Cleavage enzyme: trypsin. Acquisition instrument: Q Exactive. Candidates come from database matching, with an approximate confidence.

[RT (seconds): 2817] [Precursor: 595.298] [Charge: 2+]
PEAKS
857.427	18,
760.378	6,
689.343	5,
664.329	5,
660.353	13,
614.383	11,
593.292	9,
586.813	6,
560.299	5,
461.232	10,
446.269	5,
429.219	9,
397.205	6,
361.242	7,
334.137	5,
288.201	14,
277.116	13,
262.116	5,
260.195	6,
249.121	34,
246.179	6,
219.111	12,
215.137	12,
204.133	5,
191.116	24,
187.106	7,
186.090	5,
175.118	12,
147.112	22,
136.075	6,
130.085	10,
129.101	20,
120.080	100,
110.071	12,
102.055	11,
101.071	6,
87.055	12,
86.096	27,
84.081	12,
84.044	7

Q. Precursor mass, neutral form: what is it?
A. In daltons, 1188.581, from (m/z − 1.00728) × 2.

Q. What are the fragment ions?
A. y1+ = 147.112, y2+ = 204.133, y5+ = 461.232, y6+ = 560.299, y7+ = 689.343, y8+ = 760.378, y9+ = 857.427, y9++ = 429.219, b2+ = 219.111, y1-H2O+ = 129.101, y1-NH3+ = 130.085, y2-NH3+ = 187.106, a2+ = 191.116, internal FN = 262.116, internal PAEV = 397.205, Imm-E-H2O = 84.044, Imm-K-NH3 = 84.081, Imm-N = 87.055, Imm-E = 102.055, Imm-F = 120.080

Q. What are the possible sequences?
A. AFNPAEVGAEGK
Confidence in the match: confident
Other possibilities: n/a

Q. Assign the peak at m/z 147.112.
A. It is y1+ at m/z 147.112: the last residue (K), charge 1+.